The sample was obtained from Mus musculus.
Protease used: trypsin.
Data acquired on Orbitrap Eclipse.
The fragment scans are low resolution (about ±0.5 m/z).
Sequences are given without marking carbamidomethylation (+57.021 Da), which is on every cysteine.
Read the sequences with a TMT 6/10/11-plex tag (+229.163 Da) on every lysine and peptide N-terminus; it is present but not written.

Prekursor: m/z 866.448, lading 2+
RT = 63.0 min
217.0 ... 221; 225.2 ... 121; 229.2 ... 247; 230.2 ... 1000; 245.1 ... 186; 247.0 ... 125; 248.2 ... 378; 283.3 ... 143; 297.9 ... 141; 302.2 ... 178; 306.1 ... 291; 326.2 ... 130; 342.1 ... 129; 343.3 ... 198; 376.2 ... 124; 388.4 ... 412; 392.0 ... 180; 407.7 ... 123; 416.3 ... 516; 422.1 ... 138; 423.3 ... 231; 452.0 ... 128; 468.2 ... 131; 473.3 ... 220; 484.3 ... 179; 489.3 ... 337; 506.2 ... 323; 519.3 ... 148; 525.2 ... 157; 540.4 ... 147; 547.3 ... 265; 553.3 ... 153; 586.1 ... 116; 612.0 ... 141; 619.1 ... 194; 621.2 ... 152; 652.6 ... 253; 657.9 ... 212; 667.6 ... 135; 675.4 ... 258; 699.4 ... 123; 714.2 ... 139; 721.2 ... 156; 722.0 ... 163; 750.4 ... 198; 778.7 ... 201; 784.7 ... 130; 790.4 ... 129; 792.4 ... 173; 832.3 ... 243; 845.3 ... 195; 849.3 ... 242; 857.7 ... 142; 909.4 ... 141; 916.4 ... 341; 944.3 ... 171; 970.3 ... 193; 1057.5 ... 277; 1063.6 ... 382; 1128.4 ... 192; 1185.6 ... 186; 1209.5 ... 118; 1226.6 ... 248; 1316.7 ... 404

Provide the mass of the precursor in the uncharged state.
1730.881 Da = 2 × (m/z − 1.00728).

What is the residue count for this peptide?
Number of residues: 12.

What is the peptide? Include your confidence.
WMQLGAFYPFSR (0.99)

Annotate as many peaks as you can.
b1+ 416.3
y11+ 1316.7
b7+ 1063.6
b6+ 916.4
y4-NH3+ 489.3
y4+ 506.2
y9+ 1057.5
b2+ 547.3
b3+ 675.4
b8+ 1226.6
b5+ 845.3
y10+ 1185.6
y8+ 944.3
a2+ 519.3
prec-H2O++ 857.7

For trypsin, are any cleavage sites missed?
Zero.